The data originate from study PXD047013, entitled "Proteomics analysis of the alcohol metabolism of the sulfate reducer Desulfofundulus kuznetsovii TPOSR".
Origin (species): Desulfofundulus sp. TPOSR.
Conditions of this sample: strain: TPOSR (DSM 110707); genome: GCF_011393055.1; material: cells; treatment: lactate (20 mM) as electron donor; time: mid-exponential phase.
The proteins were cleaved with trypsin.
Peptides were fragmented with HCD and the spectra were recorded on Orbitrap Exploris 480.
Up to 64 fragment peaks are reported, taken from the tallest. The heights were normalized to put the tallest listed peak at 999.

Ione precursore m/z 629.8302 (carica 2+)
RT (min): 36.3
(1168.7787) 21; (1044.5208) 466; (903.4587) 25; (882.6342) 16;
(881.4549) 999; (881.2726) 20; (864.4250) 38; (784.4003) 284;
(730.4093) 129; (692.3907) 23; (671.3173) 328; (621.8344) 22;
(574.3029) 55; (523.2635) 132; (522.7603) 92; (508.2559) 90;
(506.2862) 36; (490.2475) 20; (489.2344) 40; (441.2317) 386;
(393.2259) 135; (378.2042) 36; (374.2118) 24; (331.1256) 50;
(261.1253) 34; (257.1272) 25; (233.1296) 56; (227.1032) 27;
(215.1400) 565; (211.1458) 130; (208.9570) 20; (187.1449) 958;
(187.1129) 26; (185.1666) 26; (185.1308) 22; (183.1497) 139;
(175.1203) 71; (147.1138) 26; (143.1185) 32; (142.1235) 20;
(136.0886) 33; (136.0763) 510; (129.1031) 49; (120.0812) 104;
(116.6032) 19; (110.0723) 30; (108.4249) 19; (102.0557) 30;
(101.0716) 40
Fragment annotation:
175.1203  y1 +R
393.2259  y3 +FA
508.2559  y4 +D
671.3173  y5 +Y
784.4003  y6 +L
881.4549  y7 +P
441.2317  y7²⁺
1044.5208  y8 +Y
522.7603  y8²⁺
215.1400  b2 +TI
378.2042  b3 +Y
490.2475  y4-H2O
864.4250  y7-NH3
187.1449  a2
183.1497  int(PL-CO)
211.1458  int(PL)
233.1296  int(YP-CO)
261.1253  int(YP)
374.2118  int(IYP)
489.2344  int(PLYD)
120.0812  F immonium
136.0763  Y immonium
Peptide: TIYPLYDFAR - secure, 99%
Chemical formula: C61H87N13O16
Theoretical neutral mass: 1257.6394 Da
Matched intensity: 85%
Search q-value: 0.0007
Cleavage: one end was not made by the enzyme